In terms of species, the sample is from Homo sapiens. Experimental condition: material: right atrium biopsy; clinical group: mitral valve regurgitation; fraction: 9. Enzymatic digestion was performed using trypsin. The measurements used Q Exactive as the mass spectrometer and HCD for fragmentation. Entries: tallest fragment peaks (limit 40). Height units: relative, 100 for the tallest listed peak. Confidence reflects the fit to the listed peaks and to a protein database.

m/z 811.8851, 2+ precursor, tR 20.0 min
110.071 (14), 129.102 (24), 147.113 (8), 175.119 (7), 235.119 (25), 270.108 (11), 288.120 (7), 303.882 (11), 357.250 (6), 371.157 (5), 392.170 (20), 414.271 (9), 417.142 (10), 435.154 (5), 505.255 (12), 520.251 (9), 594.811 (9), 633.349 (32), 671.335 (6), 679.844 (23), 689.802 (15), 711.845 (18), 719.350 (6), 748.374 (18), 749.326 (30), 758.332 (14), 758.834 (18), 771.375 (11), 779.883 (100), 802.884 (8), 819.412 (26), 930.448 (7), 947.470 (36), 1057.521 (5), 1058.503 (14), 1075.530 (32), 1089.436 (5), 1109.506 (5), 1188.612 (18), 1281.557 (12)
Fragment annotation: 779.883 = precursor-CH4SO++, 947.470 = y8+, 633.349 = y5+, 1075.530 = y9+, 819.412 = y7+, 679.844 = y12-CH4SO++, 392.170 = y3+, 1188.612 = y10+, 748.374 = y6+, 711.845 = y12++, 1058.503 = y9-NH3+, 505.255 = y4+, 270.108 = b3-H2O+, 417.142 = b4-H2O+, 594.811 = y10++, 802.884 = precursor-H2O++, 930.448 = y8-NH3+, 288.120 = b3+, 175.119 = y1+, 435.154 = b4+, 1057.521 = y9-H2O+, 371.157 = b4-CH4SO+
Possible identities:
1. AESM(ox)LQQADKLGC(cam)R	high, 99%
Mods: oxidation on M4 and carbamidomethylation on C13 | Formula: C64H111N21O24S2 | Calculated mass: 1621.7552 Da | Backbone bonds with an ion: 11 of 13 | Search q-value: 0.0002